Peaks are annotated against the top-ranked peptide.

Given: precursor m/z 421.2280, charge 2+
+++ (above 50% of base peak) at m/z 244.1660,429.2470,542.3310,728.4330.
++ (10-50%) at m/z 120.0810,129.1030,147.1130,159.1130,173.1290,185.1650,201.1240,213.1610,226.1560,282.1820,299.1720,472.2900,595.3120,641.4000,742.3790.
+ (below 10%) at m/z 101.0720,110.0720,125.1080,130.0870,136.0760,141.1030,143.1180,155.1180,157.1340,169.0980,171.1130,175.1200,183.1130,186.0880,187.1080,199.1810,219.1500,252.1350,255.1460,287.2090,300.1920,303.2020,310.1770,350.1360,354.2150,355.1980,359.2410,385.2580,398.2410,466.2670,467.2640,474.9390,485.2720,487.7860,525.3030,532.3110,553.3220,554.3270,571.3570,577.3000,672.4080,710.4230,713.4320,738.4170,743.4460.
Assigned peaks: 147.1130 y1 +K, 303.2020 y3 +GV, 466.2670 y4 +Y, 595.3120 y5 +E, 742.3790 y6 +F, 129.1030 y1-H2O, 130.0870 y1-NH3, 577.3000 y5-H2O, 219.1500 a2, 120.0810 Imm-F, 136.0760 Imm-Y
Interpretation: VFEYGVK
Chance of being right: 90%
Monoisotopic mass: 840.4382 Da
Matched intensity: 15%
Cleavages seen: 5 of 6
Source protein: Complement factor H (CFH, P08603)
Residues: 103-109
Observed mass: 840.441 Da

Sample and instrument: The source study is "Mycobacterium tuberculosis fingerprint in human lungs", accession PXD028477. The study covers Homo sapiens and Mycobacterium tuberculosis H37Rv. The sample: material: exhaled breath condensate; extract: total protein, trypsin digest. The proteins were cleaved with trypsin. Data were collected on Q Exactive HF-X.